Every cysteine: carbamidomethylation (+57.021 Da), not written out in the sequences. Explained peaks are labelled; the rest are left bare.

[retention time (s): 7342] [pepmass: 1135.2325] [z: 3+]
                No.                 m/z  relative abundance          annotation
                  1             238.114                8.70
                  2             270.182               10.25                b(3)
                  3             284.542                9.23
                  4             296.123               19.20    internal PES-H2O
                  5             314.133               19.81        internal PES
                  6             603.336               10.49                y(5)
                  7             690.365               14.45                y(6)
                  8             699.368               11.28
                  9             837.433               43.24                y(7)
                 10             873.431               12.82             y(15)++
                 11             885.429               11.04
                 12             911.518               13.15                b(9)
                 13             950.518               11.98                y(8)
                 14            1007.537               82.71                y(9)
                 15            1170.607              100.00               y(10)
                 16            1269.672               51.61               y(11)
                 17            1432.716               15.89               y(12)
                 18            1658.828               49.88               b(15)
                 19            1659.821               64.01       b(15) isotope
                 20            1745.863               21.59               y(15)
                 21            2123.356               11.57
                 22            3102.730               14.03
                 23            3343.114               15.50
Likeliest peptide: LVGLGEKVDDLQEFDPESYVYGLFSDLVEK - fairly confident, 90%
PTMs: none
Chemical formula: C156H235N33O52
Calculated mass: 3402.6759 Da
Share of listed intensity explained: 87%
Cleavages seen: 11 of 29
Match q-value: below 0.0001
Source protein: Signal recognition particle receptor FtsY (ftsY, P51835)
Protein positions: 297-326
Protein's organism: Bacillus subtilis
Observed mass: 3402.676 Da
Order not shown by the fragments: L1-G3, L4-D9, D10-D15, P16-S18, D26-K30

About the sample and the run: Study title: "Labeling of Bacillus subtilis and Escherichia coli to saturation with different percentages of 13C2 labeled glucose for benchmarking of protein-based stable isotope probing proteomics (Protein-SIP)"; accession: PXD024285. The study's record names Escherichia coli and Bacillus subtilis subsp. subtilis 6051-HGW. Experimental condition: strain: ATCC 6051; material: cells; medium: Bacillus minimal medium with glucose; treatment: glucose-2-13C labeling; dose: 0% 13C2 glucose (natural abundance). The protease used was trypsin. Peptides were fragmented with HCD and the spectra were recorded on Q Exactive Plus.